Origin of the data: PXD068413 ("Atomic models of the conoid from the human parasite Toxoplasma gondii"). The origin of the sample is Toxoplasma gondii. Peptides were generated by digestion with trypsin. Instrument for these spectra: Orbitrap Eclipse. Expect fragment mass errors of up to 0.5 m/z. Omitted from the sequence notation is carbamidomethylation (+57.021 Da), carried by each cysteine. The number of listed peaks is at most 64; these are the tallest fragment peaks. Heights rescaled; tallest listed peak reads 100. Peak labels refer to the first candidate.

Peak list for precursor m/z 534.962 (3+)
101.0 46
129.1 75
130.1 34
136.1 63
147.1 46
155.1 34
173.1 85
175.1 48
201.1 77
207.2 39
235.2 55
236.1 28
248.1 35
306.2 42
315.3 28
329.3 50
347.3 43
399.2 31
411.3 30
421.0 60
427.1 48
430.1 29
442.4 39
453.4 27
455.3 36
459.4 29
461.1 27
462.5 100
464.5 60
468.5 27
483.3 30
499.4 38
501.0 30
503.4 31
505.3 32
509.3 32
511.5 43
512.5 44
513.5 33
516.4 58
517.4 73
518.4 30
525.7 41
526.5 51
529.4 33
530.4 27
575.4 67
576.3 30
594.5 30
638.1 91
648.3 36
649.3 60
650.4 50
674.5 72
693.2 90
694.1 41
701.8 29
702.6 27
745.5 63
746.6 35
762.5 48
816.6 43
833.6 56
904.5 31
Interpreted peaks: 147.1 = y1, 173.1 = a2, 201.1 = b2, 248.1 = y2, 329.3 = b3, 347.3 = y3, 430.1 = b8²⁺, 462.5 = y4, 468.5 = y13³⁺, 529.4 = precursor-H2O³⁺, 575.4 = y5, 576.3 = y5 isotope, 594.5 = y11²⁺, 638.1 = y12²⁺, 674.5 = y6, 701.8 = y13²⁺, 745.5 = y7, 746.6 = y7 isotope, 816.6 = y8
Candidate peptides: {"AEQSKDKAAVIDVTK": "99%"}
Cleavages seen: 11 of 14
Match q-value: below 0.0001
Protein: Ribosomal protein RPL27A (RPL27A, A0A125YTM2)
Protein positions: 90-104
Taxon: Toxoplasma gondii
Precursor neutral mass: 1601.864 Da
Residues the ladder does not order: A1-E2, K5-K7